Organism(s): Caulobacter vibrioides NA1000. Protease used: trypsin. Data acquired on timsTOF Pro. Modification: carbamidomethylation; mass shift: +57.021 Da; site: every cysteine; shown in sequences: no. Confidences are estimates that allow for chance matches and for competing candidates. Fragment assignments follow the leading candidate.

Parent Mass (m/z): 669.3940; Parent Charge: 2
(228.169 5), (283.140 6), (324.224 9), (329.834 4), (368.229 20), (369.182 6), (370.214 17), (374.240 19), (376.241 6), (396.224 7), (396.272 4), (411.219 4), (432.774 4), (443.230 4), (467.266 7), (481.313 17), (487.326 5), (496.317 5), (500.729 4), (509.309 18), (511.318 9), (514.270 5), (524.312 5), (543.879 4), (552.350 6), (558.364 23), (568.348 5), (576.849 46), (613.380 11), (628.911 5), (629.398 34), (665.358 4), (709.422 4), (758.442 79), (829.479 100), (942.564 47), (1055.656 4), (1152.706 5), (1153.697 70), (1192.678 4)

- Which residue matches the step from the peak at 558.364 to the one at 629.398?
  Gap 71.034: alanine (A), residue mass 71.037.

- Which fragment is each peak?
  374.24 is y4 | 487.33 is y5 | 558.36 is y6 | 629.40 is y7 | 758.44 is y8 | 829.48 is y9 | 942.56 is y10 | 1055.66 is y11 | 1152.71 is y12 | 576.85 is y12++ | 283.14 is b4 | 396.22 is b5 | 509.31 is b6 | 228.17 is y2-H2O | 568.35 is y12-NH3++ | 368.23 is a5 | 481.31 is a6 | 524.31 is internal PLLAE

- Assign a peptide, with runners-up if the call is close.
  GGAPLLAEAAIGAVK (prob. 0.99)